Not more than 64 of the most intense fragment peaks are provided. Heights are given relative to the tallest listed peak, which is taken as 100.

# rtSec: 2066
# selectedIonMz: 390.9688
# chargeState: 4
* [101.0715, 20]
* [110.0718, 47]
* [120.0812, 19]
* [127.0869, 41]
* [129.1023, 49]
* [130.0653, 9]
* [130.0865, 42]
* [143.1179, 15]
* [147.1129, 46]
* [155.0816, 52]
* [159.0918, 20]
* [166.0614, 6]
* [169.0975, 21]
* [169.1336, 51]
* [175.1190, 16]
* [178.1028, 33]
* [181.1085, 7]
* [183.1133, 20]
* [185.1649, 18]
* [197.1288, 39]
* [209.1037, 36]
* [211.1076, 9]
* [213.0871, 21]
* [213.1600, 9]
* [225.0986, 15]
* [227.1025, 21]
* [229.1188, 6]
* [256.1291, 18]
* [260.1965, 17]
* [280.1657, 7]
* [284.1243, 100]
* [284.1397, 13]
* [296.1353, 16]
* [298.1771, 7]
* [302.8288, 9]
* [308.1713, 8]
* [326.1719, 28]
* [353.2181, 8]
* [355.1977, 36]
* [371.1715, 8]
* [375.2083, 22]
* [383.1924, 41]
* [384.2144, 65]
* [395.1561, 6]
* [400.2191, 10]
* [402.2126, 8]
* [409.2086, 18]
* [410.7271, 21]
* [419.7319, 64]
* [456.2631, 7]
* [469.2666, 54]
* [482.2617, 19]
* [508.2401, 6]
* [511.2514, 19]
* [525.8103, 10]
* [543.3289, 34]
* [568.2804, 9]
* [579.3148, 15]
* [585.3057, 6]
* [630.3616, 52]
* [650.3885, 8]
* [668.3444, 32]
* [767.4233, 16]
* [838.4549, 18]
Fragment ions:
147.1129: y1
260.1965: y2
543.3289: y4
630.3616: y5
767.4233: y6
384.2144: y6^2+
838.4549: y7
419.7319: y7^2+
469.2666: y8^2+
525.8103: y9^2+
155.0816: b2
284.1243: b3
383.1924: b4
511.2514: b5
129.1023: y1-H2O
130.0865: y1-NH3
375.2083: y6-H2O^2+
410.7271: y7-H2O^2+
127.0869: a2
256.1291: a3
355.1977: a4
181.1085: internal-AH-CO
185.1649: internal-LV-CO
209.1037: internal-AH
211.1076: internal-EV-H2O
213.1600: internal-LV
225.0986: internal-HS
227.1025: internal-PE
229.1188: internal-EV
284.1397: internal-PW
296.1353: internal-AHS
308.1713: internal-VAH
326.1719: internal-PEV
371.1715: internal-SPW
101.0715: Imm-Q
110.0718: Imm-H
159.0918: Imm-W
Peptide candidates:
1. GPEVQLVAHSPWLK - 0.99
PTMs: none | Elemental formula: C73H113N19O19 | Intensity explained: 72% | Bonds covered: 11 of 13 | Measured neutral mass: 1559.846 Da

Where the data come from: The sample was sourced from Homo sapiens. Sample conditions: material: blood plasma; clinical group: obesity; extract: undepleted plasma digest. Proteolytic enzyme: trypsin. The fragmentation method was HCD.